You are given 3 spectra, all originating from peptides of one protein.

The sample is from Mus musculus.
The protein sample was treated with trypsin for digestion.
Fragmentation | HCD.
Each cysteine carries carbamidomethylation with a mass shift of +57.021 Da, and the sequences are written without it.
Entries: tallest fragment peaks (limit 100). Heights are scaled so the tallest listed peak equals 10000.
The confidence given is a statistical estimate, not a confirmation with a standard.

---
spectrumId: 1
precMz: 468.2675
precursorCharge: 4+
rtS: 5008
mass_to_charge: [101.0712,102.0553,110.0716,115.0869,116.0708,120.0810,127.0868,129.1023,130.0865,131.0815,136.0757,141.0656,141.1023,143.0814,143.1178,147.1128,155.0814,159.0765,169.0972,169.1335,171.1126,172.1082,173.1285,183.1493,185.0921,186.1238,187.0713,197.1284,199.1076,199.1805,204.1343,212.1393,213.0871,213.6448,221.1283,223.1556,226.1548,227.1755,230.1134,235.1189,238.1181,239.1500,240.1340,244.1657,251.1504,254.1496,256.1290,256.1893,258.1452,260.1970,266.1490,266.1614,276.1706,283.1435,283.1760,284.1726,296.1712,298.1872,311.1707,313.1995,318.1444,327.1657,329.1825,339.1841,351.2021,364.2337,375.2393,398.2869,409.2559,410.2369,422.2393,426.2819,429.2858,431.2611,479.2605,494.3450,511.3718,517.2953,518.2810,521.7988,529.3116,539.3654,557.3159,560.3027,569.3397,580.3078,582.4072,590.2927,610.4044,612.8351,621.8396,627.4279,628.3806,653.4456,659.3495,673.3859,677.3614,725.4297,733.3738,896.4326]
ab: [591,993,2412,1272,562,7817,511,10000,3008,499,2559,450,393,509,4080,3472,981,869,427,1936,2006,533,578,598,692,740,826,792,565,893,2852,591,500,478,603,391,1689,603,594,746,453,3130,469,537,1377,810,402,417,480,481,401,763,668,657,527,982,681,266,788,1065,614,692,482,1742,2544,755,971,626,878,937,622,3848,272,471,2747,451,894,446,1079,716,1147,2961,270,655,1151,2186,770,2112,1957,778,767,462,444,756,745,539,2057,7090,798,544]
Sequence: FKVPGVEASGPKIEGNLK (0.99)
Assigned peaks: immonium E 102.0553 | immonium F 120.0810 | y1-H2O 129.1023 | y1-NH3 130.0865 | y1 147.1128 | y2 260.1970 | b2 276.1706 | b3 375.2393 | y4 431.2611 | y10++ 521.7988 | b5 529.3116 | y11++ 557.3159 | y5 560.3027 | y12-H2O++ 612.8351 | y12++ 621.8396 | b6 628.3806 | y6 673.3859
Further peaks fit a co-eluting peptide: GLSAIPVSTFYSQPHHK/4 at m/z 468.00, with b2 171.1126 | b3 258.1452 | y2 284.1726 | b4 329.1825 | y4 518.2810 | y6 733.3738 | y7 896.4326

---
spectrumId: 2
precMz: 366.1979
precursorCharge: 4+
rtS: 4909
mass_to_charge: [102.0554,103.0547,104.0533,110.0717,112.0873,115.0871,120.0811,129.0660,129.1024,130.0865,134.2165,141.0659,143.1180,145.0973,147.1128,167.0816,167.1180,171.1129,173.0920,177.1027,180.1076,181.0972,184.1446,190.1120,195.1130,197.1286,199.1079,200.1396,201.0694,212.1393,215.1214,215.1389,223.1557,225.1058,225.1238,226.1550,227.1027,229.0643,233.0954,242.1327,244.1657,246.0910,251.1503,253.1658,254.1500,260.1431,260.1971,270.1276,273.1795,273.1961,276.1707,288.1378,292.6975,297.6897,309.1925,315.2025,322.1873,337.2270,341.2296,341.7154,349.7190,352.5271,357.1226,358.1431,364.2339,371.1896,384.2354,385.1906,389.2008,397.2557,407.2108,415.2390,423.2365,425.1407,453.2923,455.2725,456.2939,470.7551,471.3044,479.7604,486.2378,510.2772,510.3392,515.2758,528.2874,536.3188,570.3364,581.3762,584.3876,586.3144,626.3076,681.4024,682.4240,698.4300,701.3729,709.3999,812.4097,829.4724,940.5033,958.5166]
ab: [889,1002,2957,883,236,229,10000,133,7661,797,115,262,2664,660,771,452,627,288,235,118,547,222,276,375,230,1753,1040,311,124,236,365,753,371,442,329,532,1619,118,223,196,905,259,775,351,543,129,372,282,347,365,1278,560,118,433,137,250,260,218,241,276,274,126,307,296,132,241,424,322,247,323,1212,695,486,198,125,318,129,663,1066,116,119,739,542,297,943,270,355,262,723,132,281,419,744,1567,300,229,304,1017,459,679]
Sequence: FKMPEMNIRAPK (0.99)
Assigned peaks: immonium E 102.0554 | immonium M 104.0533 | immonium R-NH3 112.0873 | immonium F 120.0811 | y1-H2O 129.1024 | y1-NH3 130.0865 | y1 147.1128 | PE-CO internal 199.1079 | y2-H2O 226.1550 | PE internal 227.1027 | y2 244.1657 | MN internal 246.0910 | KM internal 260.1431 | b2 276.1707 | y5++ 292.6975 | y3 315.2025 | IRA internal 341.2296 | y6++ 349.7190 | y9+++ 352.5271 | MPE internal 358.1431 | NIR internal 384.2354 | b3-H2O 389.2008 | b3 407.2108 | y7++ 415.2390 | y4-H2O 453.2923 | NIRA internal 455.2725 | y8-H2O++ 470.7551 | y4 471.3044 | y8++ 479.7604 | KMPE internal 486.2378 | MNIR internal 515.2758 | y9++ 528.2874 | y5 584.3876 | y6-NH3 681.4024 | y6 698.4300 | y7 829.4724 | y8-H2O 940.5033 | y8 958.5166
Further peaks fit a co-eluting peptide: ELGITALHIK/3 at m/z 365.56, with y2 260.1971 | y3 397.2557 | y4 510.3392 | y5 581.3762 | y6 682.4240

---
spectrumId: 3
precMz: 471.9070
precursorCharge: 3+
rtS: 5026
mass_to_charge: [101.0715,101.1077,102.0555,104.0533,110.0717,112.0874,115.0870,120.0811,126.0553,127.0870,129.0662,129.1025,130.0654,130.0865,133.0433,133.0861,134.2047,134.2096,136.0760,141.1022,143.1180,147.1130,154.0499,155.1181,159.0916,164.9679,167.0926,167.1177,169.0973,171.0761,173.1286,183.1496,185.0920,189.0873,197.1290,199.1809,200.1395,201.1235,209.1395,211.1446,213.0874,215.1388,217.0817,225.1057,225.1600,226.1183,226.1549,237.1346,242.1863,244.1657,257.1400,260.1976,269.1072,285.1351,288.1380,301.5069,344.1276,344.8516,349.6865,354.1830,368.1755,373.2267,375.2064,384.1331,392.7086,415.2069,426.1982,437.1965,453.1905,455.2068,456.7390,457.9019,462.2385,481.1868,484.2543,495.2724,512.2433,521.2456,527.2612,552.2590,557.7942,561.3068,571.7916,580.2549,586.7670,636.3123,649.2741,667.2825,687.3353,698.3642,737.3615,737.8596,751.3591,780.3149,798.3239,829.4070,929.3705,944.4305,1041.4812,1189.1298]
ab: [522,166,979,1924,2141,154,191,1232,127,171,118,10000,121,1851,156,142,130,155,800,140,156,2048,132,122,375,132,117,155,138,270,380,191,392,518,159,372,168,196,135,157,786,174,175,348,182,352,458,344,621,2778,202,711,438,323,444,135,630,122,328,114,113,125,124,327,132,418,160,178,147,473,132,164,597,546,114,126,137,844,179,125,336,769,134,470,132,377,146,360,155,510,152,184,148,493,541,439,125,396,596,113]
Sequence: LKMPDMHVSMPK (0.99)
Assigned peaks: immonium K 101.1077 | immonium M 104.0533 | immonium H 110.0717 | y1-H2O 129.1025 | y1-NH3 130.0865 | y1 147.1130 | b2-NH3 225.1600 | y2-H2O 226.1549 | b2 242.1863 | y2 244.1657 | MPD internal 344.1276 | y6++ 349.6865 | MHV internal 368.1755 | b3 373.2267 | y3 375.2064 | DMH internal 384.1331 | y7++ 415.2069 | MHVS internal 455.2068 | y4 462.2385 | PDMH internal 481.1868 | y9-H2O++ 512.2433 | y9++ 521.2456 | y5 561.3068 | PDMHV internal 580.2549 | y10++ 586.7670 | PDMHVS internal 667.2825 | y6 698.3642 | y7 829.4070 | y8 944.4305 | y9 1041.4812

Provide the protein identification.
AHNAK nucleoprotein (Ahnak, E9Q616).